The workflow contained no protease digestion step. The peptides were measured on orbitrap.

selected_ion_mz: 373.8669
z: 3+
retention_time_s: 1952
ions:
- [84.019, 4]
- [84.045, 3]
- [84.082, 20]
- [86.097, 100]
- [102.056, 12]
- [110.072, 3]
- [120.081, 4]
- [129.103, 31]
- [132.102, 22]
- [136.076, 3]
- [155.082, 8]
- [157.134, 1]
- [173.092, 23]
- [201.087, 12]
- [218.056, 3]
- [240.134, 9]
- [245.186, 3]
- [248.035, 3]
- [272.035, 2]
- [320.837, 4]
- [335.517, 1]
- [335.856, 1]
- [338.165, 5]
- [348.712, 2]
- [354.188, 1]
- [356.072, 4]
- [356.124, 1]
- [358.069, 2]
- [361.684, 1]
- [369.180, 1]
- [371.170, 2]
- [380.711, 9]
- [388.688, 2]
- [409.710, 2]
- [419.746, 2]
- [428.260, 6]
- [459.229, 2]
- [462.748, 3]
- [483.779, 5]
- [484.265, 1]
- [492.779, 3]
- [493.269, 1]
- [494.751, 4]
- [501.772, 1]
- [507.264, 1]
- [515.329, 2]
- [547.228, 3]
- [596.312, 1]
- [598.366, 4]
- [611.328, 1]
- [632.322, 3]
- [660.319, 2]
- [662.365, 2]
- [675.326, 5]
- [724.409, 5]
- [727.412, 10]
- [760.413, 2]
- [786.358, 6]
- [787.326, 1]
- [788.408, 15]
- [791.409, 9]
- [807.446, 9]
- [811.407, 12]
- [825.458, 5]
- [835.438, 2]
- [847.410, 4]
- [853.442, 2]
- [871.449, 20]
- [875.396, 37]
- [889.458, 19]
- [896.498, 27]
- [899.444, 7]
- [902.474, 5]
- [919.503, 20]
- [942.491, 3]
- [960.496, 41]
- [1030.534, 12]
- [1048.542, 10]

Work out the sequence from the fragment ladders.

From precursor m/z 373.8669 and charge 3+, the neutral mass comes to 1118.579 Da.

Starting from water plus a proton (19.018), the y series reads from the C-terminus:
y1 132.102: +113.084 = L/I
y2 245.186: +113.084 = L/I
y4 515.329: +270.143 = a gap (could be N + R, in either order)
y5 662.365: +147.036 = M(+15.99)
y6 791.409: +129.044 = E
y7 919.503: +128.094 = K
y8 1048.542: +129.039 = E
Step from the final y ion to the whole peptide (MH+): 71.04 = A

b-ion series, N-terminus onward, starting at 1.007 (a proton):
b2 201.087: +200.080 = a gap (could be A + E, or C + P, in either order)
b? 875.396: +674.309 = a stretch of undetermined residues
Remaining mass between the last b ion and MH+ - H2O: 226.18 = a gap consistent with L/I + L/I

Combined: AEKEM[Oxidation]{270.143}LL. These steps give only the mass of each gap. Leu and Ile weigh the same, so both are written L.

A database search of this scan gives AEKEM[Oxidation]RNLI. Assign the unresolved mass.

- RN: calculated 270.144, observed 270.143
The whole peptide comes to 1118.575 Da, against 1118.579 measured.

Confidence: very strong
Fragment annotation: E-H2O immonium = 84.045, K-NH3 immonium = 84.082, L/I immonium = 86.097, E immonium = 102.056, y1 = 132.102, a2 = 173.092, b2 = 201.087, y2 = 245.186, b8 2+ = 494.751, y4 = 515.329, int(EM[Oxidation]RN) = 547.228, y5-CH4SO = 598.366, y5 = 662.365, y6-CH4SO = 727.412, y6 = 791.409, b7-CH4SO = 811.407, a7 = 847.410, b7 = 875.396, y7-NH3 = 902.474, y7 = 919.503, y8-H2O = 1030.534, y8 = 1048.542